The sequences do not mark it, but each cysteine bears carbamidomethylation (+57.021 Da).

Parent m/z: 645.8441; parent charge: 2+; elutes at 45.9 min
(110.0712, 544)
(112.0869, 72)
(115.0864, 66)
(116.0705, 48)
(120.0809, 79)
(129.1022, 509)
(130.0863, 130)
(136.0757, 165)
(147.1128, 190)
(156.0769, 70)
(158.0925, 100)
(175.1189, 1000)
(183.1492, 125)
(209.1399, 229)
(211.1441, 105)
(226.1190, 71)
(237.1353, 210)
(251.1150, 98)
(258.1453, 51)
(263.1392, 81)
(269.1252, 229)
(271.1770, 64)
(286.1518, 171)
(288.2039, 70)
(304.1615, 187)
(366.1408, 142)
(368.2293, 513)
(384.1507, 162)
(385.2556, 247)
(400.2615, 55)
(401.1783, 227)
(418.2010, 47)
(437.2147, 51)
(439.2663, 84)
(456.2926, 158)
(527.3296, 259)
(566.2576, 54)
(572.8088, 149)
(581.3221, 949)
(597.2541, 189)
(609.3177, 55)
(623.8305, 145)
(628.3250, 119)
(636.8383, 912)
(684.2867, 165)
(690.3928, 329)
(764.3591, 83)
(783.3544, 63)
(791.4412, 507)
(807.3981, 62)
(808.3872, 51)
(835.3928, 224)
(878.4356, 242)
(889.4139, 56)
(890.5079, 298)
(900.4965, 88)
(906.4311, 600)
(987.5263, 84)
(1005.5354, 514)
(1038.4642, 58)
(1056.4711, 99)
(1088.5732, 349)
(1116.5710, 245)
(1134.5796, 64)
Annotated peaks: 175.12 [y1] | 288.20 [y2] | 385.26 [y3] | 456.29 [y4] | 527.33 [y5] | 690.39 [y6] | 791.44 [y7] | 890.51 [y8] | 1005.54 [y9] | 581.32 [y10(2+)] | 286.15 [b2] | 401.18 [b3] | 764.36 [b6] | 835.39 [b7] | 418.20 [b7(2+)] | 906.43 [b8] | 1116.57 [b10] | 158.09 [y1-NH3] | 271.18 [y2-NH3] | 368.23 [y3-NH3] | 439.27 [y4-NH3] | 987.53 [y9-H2O] | 572.81 [y10-NH3(2+)] | 269.13 [b2-NH3] | 384.15 [b3-NH3] | 807.40 [a7] | 878.44 [a8] | 1088.57 [a10] | 636.84 [prec-H2O(2+)] | 183.15 [PL-CO internal] | 211.14 [PL internal] | 112.09 [imm R-NH3] | 136.08 [imm Y]
Candidates:
1. ERDVTYAAPLR (high)
Formula: C56H91N17O18
Explained intensity: 70%
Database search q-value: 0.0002
Precursor neutral mass: 1289.674 Da
Order not fixed by the main ion series: none

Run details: Protein cleavage by trypsin. For these measurements the instrument was Orbitrap Exploris 480 and fragmentation was done by HCD.